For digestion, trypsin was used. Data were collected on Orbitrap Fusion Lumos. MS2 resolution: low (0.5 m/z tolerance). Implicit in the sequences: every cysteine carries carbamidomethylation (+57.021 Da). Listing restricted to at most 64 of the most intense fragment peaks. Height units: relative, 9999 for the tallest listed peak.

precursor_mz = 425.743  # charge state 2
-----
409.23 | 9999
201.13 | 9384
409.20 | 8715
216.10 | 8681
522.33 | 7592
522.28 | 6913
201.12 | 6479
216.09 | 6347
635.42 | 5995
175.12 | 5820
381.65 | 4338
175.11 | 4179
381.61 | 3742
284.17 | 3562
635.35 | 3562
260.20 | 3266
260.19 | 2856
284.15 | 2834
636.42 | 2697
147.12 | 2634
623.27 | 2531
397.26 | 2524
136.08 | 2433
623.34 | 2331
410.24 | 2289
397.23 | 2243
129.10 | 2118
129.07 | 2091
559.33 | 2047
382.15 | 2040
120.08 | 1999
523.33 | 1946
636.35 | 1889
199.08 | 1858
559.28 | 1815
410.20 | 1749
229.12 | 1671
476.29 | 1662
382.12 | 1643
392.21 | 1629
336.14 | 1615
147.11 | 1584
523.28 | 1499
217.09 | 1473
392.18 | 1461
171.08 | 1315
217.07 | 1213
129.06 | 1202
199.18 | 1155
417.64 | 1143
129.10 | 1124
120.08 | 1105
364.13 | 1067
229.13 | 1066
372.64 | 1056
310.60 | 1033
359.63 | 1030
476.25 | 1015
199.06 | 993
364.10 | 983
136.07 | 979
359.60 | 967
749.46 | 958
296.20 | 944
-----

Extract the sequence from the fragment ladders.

A precursor at m/z 425.743 with charge 2+ means a neutral mass of 849.471 Da.

y ladder from the C-terminus, baseline water + proton = 19.018:
y1 175.12: +156.10 = R
y3 409.23: +234.11 = a gap that may be A + Y, or F + S, or H + P, or M(+15.99) + S (this step gives no order)
y4 522.33: +113.10 = L/I
y5 635.42: +113.09 = L/I
y6 749.46: +114.04 = N
Beyond the last y ion, up to the whole peptide (MH+): 101.02 = T

Reading, N- to C-terminus: TNLL[234.11]R (unresolved stretches are given as masses). Leu and Ile weigh the same, so both are written L.

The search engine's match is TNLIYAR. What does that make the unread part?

The gap of 234.11 is YA, calculated 234.100.
Whole peptide: calculated 849.471 Da, measured 849.471.

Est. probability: 99%
Identified fragments: imm Y 136.08; y1+ 175.12; b2-NH3+ 199.08; b2+ 216.10; y2-NH3+ 229.12; y3-NH3+ 392.21; y3+ 409.23; y3+ 13C 410.20; y4+ 522.33; y4+ 13C 523.28; y5+ 635.42; y5+ 13C 636.35; y6+ 749.46